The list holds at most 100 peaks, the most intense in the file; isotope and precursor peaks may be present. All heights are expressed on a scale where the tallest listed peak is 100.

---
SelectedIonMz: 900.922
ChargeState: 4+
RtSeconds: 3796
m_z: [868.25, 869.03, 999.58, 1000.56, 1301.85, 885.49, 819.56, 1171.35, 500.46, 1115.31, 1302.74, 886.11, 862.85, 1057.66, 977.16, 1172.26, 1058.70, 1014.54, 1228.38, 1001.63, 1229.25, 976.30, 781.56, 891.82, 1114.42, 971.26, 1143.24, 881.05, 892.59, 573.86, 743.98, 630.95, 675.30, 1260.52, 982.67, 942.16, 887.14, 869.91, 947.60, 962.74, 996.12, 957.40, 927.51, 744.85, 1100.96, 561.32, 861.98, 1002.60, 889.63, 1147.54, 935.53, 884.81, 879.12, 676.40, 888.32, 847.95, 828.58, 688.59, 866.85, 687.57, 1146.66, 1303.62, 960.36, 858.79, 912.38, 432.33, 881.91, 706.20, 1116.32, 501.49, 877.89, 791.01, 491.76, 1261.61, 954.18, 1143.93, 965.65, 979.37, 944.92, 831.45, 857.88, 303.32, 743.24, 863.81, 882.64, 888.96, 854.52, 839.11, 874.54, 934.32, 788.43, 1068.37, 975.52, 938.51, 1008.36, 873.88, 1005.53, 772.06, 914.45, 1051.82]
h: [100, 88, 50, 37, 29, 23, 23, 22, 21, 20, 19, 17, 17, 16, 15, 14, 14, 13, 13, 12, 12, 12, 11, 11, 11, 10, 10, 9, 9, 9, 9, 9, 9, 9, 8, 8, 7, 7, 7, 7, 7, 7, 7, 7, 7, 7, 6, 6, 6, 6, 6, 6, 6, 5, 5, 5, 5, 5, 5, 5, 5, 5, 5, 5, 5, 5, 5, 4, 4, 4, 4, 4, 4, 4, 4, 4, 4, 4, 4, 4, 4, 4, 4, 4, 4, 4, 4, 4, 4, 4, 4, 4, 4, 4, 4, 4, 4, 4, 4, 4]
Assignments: y2 303.32; y3 432.33; y4 561.32; y5 675.30; y6 788.43; y8 999.58; y8^2 500.46; y10 1260.52; y10^2 630.95; y12^2 743.98; b19^2 1114.42; b22^2 1301.85; b22^3 868.25; b25^3 976.30; b26^3 1014.54; b29^3 1143.24; y7-NH3 885.49; b10^2 or y9^2 573.86; y20^2 or b21^2 1228.38; y8 isotope 1000.56
ID: ADAQQN[Deamidated]KFNKDQQSAFYEILNM[Oxidation]PNLNEEQR [25%] / ADAQ[Deamidated]QNKFNKDQQSAFYEILNM[Oxidation]PNLNEEQR [20%] / ADAQQ[Deamidated]NKFNKDQQSAFYEILNM[Oxidation]PNLNEEQR [20%] / ADAQQNKFN[Deamidated]KDQQSAFYEILNM[Oxidation]PNLNEEQR [15%] / something else [20%]
Protein match: Immunoglobulin G-binding protein A (spa, P38507)
Residues: 93-122
Protein's organism: Staphylococcus aureus

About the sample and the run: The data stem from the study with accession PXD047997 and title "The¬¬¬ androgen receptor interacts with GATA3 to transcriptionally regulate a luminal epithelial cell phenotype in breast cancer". This one is from Homo sapiens. Experimental condition: material: breast cancer cell line chromatin; extract: chromatin immunoprecipitation (RIME). Protein cleavage by trypsin. How were the spectra acquired? On LTQ Orbitrap Velos, using CID. Fragments were measured at unit resolution, so match them within 0.5 m/z.